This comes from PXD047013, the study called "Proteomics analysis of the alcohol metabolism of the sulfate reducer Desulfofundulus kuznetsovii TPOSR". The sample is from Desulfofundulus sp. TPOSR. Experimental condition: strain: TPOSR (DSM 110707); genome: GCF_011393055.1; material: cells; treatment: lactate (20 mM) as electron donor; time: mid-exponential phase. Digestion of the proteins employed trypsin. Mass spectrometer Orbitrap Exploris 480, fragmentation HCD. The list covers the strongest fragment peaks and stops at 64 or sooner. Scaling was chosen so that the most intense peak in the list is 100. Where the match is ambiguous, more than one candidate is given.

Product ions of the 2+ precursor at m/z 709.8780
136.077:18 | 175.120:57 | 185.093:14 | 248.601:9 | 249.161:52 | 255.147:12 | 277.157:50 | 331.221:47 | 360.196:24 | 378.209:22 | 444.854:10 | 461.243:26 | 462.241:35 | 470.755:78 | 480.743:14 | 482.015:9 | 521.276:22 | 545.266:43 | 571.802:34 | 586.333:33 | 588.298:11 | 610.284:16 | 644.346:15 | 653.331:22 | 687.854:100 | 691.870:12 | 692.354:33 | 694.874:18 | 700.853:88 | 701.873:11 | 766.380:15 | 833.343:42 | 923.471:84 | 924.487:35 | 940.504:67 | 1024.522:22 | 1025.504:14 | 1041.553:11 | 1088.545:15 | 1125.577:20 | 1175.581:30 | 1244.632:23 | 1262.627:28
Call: LYTTPAQSPERR 0.99
Mods: none | Formula: C61H99N19O20 | Precursor error: +7.1 ppm | Bonds covered: 7 of 11 | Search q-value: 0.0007 | From protein: Isoleucine--tRNA ligase (ileS, A0A1M6CHS0) | Measured neutral mass: 1417.741 Da
Fragment annotation: {"175.120": "y1", "331.221": "y2", "644.346": "y5", "940.504": "y8", "470.755": "y8++", "1041.553": "y9", "521.276": "y9++", "571.802": "y10++", "653.331": "y11++", "277.157": "b2", "378.209": "b3", "1088.545": "b10", "1244.632": "b11", "923.471": "y8-NH3", "462.241": "y8-NH3++", "1024.522": "y9-NH3", "1125.577": "y10-NH3", "360.196": "b3-H2O", "461.243": "b4-H2O", "249.161": "a2", "185.093": "internal-SP", "610.284": "internal-PAQSPE", "136.077": "imm Y"}